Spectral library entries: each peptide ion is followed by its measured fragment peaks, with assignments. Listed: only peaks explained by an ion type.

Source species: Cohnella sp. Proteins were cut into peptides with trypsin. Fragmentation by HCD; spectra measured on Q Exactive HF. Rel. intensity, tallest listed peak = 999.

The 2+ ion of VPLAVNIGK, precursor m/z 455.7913
```
(129.103, 338) y1-H2O
(130.087, 141) y1-NH3
(147.113, 201) y1
(169.134, 193) a2
(197.129, 176) b2
(406.256, 999) y8 2+
(530.331, 129) y5
(601.371, 454) y6
(714.453, 404) y7
(811.501, 176) y8
```
Est. probability: 99%

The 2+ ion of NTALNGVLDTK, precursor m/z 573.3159
```
(129.103, 274) y1-H2O
(147.113, 174) y1
(157.098, 84) int. GV
(188.103, 531) a2
(198.088, 170) b2-H2O
(216.098, 999) b2
(248.161, 392) y2
(259.140, 82) a3
(269.125, 212) b3-H2O
(270.107, 92) b3-NH3
(271.140, 84) int. NGV
(287.135, 319) b3
(363.188, 200) y3
(476.272, 277) y4
(564.310, 120) precursor-H2O 2+
(564.809, 131) precursor-H2O 2+ 13C
(632.362, 324) y6
(729.378, 107) y7-NH3
(746.405, 611) y7
(859.489, 561) y8
(930.527, 541) y9
```
Est. probability: 99%

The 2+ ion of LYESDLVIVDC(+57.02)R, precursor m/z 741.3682
```
(102.056, 134) imm. E
(136.076, 943) imm. Y
(175.119, 179) y1
(249.160, 999) a2
(277.155, 510) b2
(335.150, 483) y2
(450.177, 180) y3
(549.243, 204) y4
(608.262, 113) b5
(662.330, 633) y5
(732.361, 85) precursor-H2O 2+
(761.395, 469) y6
(874.488, 142) y7
(989.502, 164) y8
(1076.540, 421) y9
(1187.573, 82) y10-H2O
(1205.594, 424) y10
```
Est. probability: 99%

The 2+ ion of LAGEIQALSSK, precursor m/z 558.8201
```
(101.072, 264) imm. Q
(102.056, 294) imm. E
(129.103, 609) y1-H2O
(130.087, 198) y1-NH3
(147.113, 259) y1
(157.134, 921) a2
(185.129, 822) b2
(242.151, 193) b3
(321.178, 209) y3
(371.190, 175) b4
(505.301, 242) y5
(633.358, 318) y6
(746.443, 389) y7
(932.506, 999) y9
(1003.543, 461) y10
```
Est. probability: 99%